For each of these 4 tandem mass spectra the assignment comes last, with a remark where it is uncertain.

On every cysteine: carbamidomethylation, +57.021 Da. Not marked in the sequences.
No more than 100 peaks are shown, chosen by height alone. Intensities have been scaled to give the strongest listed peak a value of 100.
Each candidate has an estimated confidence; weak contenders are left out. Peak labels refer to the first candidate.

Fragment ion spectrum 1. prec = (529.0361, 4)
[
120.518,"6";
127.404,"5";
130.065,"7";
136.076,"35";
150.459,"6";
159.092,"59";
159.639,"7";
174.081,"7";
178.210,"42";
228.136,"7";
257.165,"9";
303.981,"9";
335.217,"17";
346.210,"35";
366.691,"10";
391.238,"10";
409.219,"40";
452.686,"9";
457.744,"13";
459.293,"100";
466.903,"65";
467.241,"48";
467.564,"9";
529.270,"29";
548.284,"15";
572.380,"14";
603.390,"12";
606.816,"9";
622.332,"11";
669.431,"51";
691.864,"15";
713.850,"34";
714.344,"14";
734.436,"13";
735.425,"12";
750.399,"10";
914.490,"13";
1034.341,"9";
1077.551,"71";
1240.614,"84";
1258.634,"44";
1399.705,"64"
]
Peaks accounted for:
- y3, 346.210
- y4, 459.293
- y5, 572.380
- y6, 669.431
- y6 2+, 335.217
- b9 2+, 548.284
- b10, 1258.634
- b8-H2O, 914.490
- b8-H2O 2+, 457.744
- b9-H2O, 1077.551
- b10-H2O, 1240.614
- b11-H2O 2+, 713.850
- imm(Y), 136.076
- imm(W), 159.092
Proposed peptide: EGLEIRPHYYWPLLAQK (confidence 0.90)
Elemental formula: C101H149N25O25
Mass error: -0.2 ppm
Cleavages seen: 6 of 16

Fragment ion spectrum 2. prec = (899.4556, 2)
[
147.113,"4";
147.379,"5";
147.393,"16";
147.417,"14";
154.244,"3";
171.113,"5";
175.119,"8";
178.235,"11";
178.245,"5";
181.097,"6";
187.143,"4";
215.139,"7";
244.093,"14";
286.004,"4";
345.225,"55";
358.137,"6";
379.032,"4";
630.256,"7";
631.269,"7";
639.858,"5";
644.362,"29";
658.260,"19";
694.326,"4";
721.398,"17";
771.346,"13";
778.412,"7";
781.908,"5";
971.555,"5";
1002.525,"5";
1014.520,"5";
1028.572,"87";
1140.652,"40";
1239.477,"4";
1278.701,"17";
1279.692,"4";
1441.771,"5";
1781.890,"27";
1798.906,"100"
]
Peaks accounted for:
- y1, 175.119
- y3, 345.225
- y10, 1140.652
- b2, 244.093
- b3, 358.137
- b5, 658.260
- b6, 771.346
Proposed peptide: NENYHLGHLIFDGLR (confidence 0.90)
Elemental formula: C81H120N24O23
Mass error: +0.5 ppm
Cleavages seen: 6 of 14

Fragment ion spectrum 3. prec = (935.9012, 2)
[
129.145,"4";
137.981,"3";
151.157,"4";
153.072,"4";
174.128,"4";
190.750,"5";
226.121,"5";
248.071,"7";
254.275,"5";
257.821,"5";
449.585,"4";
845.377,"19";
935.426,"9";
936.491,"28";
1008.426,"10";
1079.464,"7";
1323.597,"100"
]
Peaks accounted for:
- y9, 845.377
- y10, 1008.426
- y11, 1079.464
- y13, 1323.597
- internal QP, 226.121
- internal SC, 248.071
Proposed peptide: TASCQPFAYGGCAGGPNR (confidence 0.60)

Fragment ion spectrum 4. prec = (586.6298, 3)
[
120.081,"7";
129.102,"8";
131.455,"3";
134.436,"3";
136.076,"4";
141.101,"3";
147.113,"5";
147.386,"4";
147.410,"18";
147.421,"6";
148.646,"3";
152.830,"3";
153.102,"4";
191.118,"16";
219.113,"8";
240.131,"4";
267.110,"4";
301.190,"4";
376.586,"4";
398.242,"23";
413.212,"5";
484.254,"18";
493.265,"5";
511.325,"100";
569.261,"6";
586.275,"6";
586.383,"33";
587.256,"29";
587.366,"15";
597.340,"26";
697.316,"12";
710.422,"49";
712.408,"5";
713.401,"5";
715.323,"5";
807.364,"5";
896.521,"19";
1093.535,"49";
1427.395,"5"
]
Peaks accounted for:
- y1, 147.113
- y3, 413.212
- y4, 484.254
- y5, 597.340
- y6, 710.422
- y8, 896.521
- b6, 715.323
- y1-H2O, 129.102
- b2-H2O, 240.131
- b6-H2O, 697.316
Proposed peptide: EKNDDIM(+15.99)SVLLAHEK (confidence 0.99)
Elemental formula: C74H124N20O27S
Mass error: +0.6 ppm
Cleavages seen: 7 of 14

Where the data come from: The study covers Spodoptera frugiperda and Trichoplusia ni. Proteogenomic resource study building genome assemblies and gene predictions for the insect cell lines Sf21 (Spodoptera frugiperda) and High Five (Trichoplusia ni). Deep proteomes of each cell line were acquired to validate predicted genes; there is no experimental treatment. Digestion enzyme: trypsin. Processing: isotope clusters collapsed and converted to charge 1; other peaks left as measured.